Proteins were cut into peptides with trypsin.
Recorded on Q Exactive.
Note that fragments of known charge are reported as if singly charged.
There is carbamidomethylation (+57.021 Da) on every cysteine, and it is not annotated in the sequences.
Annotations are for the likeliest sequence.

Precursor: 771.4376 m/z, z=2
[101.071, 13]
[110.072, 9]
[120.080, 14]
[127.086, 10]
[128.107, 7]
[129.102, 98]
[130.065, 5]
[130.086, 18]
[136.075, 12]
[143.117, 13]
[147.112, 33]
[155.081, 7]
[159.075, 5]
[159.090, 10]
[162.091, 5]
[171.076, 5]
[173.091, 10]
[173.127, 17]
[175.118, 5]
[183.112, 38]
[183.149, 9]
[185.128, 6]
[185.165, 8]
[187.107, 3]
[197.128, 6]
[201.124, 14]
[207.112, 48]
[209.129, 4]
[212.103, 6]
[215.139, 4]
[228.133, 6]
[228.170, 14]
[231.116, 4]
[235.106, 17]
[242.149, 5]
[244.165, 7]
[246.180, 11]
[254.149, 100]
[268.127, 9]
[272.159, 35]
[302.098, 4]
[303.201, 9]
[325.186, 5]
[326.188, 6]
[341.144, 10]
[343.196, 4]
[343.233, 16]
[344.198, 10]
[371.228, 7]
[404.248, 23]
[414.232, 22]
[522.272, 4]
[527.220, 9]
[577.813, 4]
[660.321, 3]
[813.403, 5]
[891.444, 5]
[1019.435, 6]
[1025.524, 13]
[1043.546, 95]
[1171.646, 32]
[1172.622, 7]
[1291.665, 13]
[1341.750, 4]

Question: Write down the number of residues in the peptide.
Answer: 14 residues in total.

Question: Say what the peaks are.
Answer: y1 147.112 | y2 246.180 | y3 303.201 | y4 404.248 | y9 1043.546 | y9(2+) 522.272 | y10 1171.646 | y12 1341.750 | b2 201.124 | b3 272.159 | b4 371.228 | b9 1025.524 | y1-H2O 129.102 | y1-NH3 130.086 | y2-H2O 228.170 | y10-NH3(2+) 577.813 | b2-H2O 183.112 | b3-H2O 254.149 | a2 173.127 | a3 244.165 | a4 343.233 | internal-TA-H2O 155.081 | internal-TG 159.075 | internal-TA 173.091 | internal-IT-H2O 197.128 | internal-PN 212.103 | internal-IT 215.139 | internal-PNE 341.144 | internal-PNEW 527.220 | W immonium 159.090

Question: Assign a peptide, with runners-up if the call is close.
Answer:
1. VTAVKPNEWITGVK (99%)

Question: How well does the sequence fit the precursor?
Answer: Referenced to the computed m/z of 771.4379, the error is -0.4 ppm.

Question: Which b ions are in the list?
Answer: b2, b3, b4 and b9.

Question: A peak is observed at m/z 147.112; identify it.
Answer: Peak at m/z 147.112, assigned y1: the last residue (K), charge 1+.

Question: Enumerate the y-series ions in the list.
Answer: y1, y2, y3, y4, y9, y10 and y12.